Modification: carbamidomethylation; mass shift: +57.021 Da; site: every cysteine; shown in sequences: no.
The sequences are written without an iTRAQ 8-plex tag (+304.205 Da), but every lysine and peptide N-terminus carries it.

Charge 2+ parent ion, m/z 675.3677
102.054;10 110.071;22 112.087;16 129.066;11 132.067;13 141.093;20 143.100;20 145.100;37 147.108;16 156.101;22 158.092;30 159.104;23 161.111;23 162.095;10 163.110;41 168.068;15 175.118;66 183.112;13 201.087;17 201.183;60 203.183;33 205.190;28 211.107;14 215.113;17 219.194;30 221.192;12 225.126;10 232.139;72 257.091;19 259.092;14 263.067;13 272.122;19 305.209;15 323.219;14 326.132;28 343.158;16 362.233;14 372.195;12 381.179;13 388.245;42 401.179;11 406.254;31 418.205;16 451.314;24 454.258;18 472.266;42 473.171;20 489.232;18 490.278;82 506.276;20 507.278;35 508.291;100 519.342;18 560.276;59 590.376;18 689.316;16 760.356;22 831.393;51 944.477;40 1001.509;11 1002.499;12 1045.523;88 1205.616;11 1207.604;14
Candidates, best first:
* TLAAEAAGEGR [99%]
Molecular formula: C49[13C]7H96N17[15N]O20; Calculated monoisotopic mass: 1348.7253 Da; Bonds covered: 9 of 10; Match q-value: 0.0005; Protein match: Uncharacterized protein (PHATRDRAFT_48573, B7G7Q5); Position in protein: 508-518; Organism: Phaeodactylum tricornutum; Stretches of unproven order: G8-E9
Peaks accounted for: y(1) = 175.12; y(2) = 232.14; y(4) = 418.21; y(5) = 489.23; y(6) = 560.28; y(7) = 689.32; y(8) = 760.36; y(9) = 831.39; y(10) = 944.48; b(1) = 406.25; b(2) = 519.34; b(3) = 590.38; y(1)-NH3 = 158.09; y(2)-NH3 = 215.11; y(4)-NH3 = 401.18; internal-AAE = 272.12; internal-AAEA = 343.16; Imm-E = 102.05; Imm-R-NH3 = 112.09; intact tag = 305.21

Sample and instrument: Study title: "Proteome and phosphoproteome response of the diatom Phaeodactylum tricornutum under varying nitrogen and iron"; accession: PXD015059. The sample material stems from Phaeodactylum tricornutum. Sample conditions: material: cells. The proteins had been digested by trypsin. Instrument used: LTQ Orbitrap Velos.